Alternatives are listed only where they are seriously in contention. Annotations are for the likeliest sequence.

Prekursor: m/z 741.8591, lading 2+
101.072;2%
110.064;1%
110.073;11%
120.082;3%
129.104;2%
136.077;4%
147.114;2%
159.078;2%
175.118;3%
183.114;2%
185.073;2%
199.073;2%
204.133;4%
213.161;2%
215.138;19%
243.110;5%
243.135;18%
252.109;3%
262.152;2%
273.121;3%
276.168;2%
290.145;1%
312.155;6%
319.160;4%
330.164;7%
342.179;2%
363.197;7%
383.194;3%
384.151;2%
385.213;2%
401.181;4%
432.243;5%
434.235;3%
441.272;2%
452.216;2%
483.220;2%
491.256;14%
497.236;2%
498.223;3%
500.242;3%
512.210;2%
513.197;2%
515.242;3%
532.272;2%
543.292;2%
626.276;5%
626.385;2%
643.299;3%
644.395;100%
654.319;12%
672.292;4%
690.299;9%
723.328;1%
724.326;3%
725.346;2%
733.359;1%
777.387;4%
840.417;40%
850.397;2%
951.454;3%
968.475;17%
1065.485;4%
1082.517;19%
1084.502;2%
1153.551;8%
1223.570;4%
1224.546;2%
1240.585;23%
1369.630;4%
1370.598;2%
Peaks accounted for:
m/z 840.42: y8
m/z 1240.59: y12
m/z 215.14: a2
m/z 1082.52: y10
m/z 243.14: b2
m/z 968.48: y9
m/z 491.26: y5
m/z 654.32: y6
m/z 1153.55: y11
m/z 330.16: b3
m/z 363.20: y3
m/z 312.16: b3-H2O
m/z 243.11: internal NQ
m/z 626.28: b6-NH3
m/z 136.08: Y immonium
m/z 1223.57: y12-NH3
m/z 1065.49: y10-NH3
m/z 1369.63: y13
m/z 175.12: y1
m/z 643.30: b6
m/z 951.45: y9-NH3
m/z 383.19: b4-H2O
m/z 434.24: y4
m/z 498.22: b5-NH3
m/z 515.24: b5
m/z 724.33: y7-NH3
m/z 276.17: y2
m/z 725.35: b7-NH3
m/z 497.24: b5-H2O
m/z 723.33: y7-H2O
Interpretation: IESANQVSYGASTR (0.99)
Molecular formula: C61H99N19O24 | Mass error: -5.0 ppm | Explained intensity: 55% | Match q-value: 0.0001 | Protein match: LPS-assembly protein LptD (lptD, Q9KUR9) | Species: Vibrio cholerae | Order taken from the database: V7-S8

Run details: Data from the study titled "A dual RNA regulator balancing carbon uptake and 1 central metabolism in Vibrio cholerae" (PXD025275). Origin (species): Vibrio cholerae O1 biovar El Tor str. N16961. Sample conditions: material: cell lysate immunoprecipitate; genotype: wild type with SPA-tagged vcdP over-expression plasmid; treatment: anti-FLAG pull-down; medium: LB; time: mid-log phase. The proteins had been digested by trypsin. Acquired on Q Exactive Plus with HCD.